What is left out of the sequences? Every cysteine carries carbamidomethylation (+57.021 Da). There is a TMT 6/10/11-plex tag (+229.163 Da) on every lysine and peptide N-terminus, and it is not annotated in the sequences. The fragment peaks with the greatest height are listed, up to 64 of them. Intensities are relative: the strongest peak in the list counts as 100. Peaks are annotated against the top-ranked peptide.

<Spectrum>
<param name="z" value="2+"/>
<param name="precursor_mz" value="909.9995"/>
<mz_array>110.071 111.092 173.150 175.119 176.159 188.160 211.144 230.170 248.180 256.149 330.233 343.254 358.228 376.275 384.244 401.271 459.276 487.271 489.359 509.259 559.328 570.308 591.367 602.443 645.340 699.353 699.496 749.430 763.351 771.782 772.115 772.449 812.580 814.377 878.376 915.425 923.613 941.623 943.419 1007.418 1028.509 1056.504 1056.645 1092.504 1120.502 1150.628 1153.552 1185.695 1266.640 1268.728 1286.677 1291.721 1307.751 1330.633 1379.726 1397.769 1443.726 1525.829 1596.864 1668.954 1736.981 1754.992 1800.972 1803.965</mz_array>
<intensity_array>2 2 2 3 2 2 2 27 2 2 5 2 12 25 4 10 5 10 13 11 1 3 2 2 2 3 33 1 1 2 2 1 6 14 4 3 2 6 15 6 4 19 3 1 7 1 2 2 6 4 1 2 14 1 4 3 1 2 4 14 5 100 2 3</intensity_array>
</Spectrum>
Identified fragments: y1 +K at 376.28, y2 +I at 489.36, y3 +I at 602.44, y4 +P at 699.50, y5 +L at 812.58, y6 +E at 941.62, y7 +D at 1056.65, y8 +E at 1185.70, b1 +Q at 358.23, b2 +E at 487.27, b4 +M[Oxidation]E at 763.35, b5 +D at 878.38, b6 +E at 1007.42, b7 +L at 1120.50, b9 +PI at 1330.63, b10 +I at 1443.73, y6-H2O at 923.61, y9-CH4SO at 1268.73, y10-CH4SO at 1397.77, b3-CH4SO at 570.31, b4-CH4SO at 699.35, b5-CH4SO at 814.38, b6-CH4SO at 943.42, b7-CH4SO at 1056.50, b8-CH4SO at 1153.55, b9-CH4SO at 1266.64, b10-CH4SO at 1379.73, a1 at 330.23, a2 at 459.28, a7 at 1092.50, whole tag at 230.17
Putative peptide: QEM[Oxidation]EDELPIIK (prob. 99%)
Modifications: oxidation on M3; Elemental formula: C74[13C]8H137N15[15N]2O26S; Theoretical neutral mass: 1817.9850 Da; Error: -0.3 ppm; Backbone bonds with an ion: 10 of 10; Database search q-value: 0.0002; Neutral mass: 1817.984 Da

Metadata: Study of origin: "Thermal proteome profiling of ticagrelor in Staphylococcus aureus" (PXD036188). Source organism: Staphylococcus aureus. Recorded for this sample: tmt mix: ticagrelor doses and temperatures (2D thermal proteome profiling). The sample was digested using trypsin. MS used: Q Exactive.